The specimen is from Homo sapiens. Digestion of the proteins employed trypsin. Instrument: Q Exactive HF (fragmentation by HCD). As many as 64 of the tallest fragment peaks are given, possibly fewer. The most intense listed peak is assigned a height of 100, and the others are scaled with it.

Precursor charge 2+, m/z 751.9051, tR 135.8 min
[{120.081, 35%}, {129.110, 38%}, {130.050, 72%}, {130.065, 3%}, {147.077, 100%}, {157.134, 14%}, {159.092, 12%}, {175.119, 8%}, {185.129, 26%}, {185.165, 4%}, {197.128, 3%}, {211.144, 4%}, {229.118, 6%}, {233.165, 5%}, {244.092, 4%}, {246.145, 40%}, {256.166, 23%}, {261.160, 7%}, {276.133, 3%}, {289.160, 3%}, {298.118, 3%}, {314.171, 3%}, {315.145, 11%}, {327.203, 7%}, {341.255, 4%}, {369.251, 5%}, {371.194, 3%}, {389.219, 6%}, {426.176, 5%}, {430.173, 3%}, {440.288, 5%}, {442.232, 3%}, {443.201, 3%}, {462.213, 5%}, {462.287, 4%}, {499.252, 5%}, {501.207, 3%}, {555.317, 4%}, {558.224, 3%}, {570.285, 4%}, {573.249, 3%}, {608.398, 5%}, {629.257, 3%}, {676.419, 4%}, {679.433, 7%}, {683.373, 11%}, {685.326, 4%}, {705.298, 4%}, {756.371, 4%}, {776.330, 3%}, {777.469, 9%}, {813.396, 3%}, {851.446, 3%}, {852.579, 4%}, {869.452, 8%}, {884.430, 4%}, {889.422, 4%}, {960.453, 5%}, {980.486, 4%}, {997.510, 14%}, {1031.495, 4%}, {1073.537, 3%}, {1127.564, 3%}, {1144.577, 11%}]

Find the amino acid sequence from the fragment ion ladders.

For precursor m/z 751.9051 and charge 2+: neutral mass 1501.796 Da.

In the b series, reading runs from the N-terminus and begins at a proton (1.007):
b2 185.129: +184.122 = possibly A + L/I (order not shown)
b3 256.166: +71.037 = A
b4 369.251: +113.085 = L/I
b5 440.288: +71.037 = A
b6 555.317: +115.029 = D
b7 683.373: +128.056 = Q
b8 869.452: +186.079 = W
b9 997.510: +128.058 = Q
b10 1144.577: +147.067 = F
Last b ion to whole peptide (MH+, less water): 340.22 = a stretch that the mass alone does not identify

Reading, N- to C-terminus: <gap 184.122>ALADQWQF<gap 340.22> (unresolved stretches are given as masses). I and L are not distinguished.

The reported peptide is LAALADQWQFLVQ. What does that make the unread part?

The gap of 184.122 is LA, calculated 184.121.
The gap of 340.22 is LVQ, calculated 340.211.
The peptide's calculated mass is 1501.793 Da.

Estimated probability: 99%
Assignments:
147.077  y1
246.145  y2
185.129  b2
256.166  b3
369.251  b4
440.288  b5
555.317  b6
683.373  b7
869.452  b8
997.510  b9
1144.577  b10
130.050  y1-NH3
229.118  y2-NH3
851.446  b8-H2O
980.486  b9-NH3
157.134  a2
341.255  a4
233.165  internal FL-CO
244.092  internal DQ
261.160  internal FL
276.133  internal QF
315.145  internal QW
327.203  internal AALA
371.194  internal ALAD
389.219  internal QFL
430.173  internal DQW
443.201  internal QWQ
462.213  internal WQF
501.207  internal ADQW
120.081  imm F
159.092  imm W